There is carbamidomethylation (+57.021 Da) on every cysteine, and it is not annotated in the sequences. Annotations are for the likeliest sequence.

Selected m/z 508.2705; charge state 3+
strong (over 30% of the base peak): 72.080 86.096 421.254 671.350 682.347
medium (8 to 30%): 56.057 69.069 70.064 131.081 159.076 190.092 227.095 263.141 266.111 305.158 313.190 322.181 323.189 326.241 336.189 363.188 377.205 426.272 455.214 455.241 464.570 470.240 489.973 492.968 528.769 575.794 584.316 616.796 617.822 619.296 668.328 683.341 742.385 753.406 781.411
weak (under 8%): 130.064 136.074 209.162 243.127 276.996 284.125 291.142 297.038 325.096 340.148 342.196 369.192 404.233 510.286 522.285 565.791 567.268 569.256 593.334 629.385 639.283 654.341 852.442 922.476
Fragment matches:
| m/z | ion |
|---|---|
| 322.181 | y_2 |
| 421.254 | y_3 |
| 584.316 | y_4 |
| 671.350 | y_5 |
| 742.385 | y_6 |
| 781.411 | b_7 |
| 852.442 | b_8 |
| 305.158 | y_2-NH3 |
| 404.233 | y_3-NH3 |
| 363.188 | y_6-NH3^2 |
| 753.406 | a_7 |
| 131.081 | internal AS-CO |
| 159.076 | internal AS |
| 455.214 | internal PELD |
| 569.256 | internal PELDN |
| 70.064 | P immonium |
| 72.080 | V immonium |
| 86.096 | L/I immonium |
| 136.074 | Y immonium |
Best hit: LPELDNVASYVFR (0.99)
Modified residues: none | Formula: C70H107N17O21 | Mass error: +4.5 ppm | Bond coverage: 5 of 12 | Protein: ABC transporter (HFX_1477, I3R4M5) | Residues: 150-162 | Residues the ladder does not order: L1-V7, F12-R13

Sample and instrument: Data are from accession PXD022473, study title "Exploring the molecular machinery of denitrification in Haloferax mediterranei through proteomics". Sampled organism(s): Haloferax mediterranei ATCC 33500. Recorded for this sample: strain: R-4 (ATCC 33500); material: membrane fraction (detergent micelles); genotype: wild type; treatment: anaerobic with 50 mM nitrate (denitrifying); time: 6 days anaerobic incubation; medium: 20% salt water with 0.5% yeast extract; extract: Triton X-100 solubilised membrane proteins; method: reversed-phase peptide LC, positive ESI QTOF, Auto MS/MS. The peptides result from digestion with trypsin. The technique used to fragment the peptides was CID.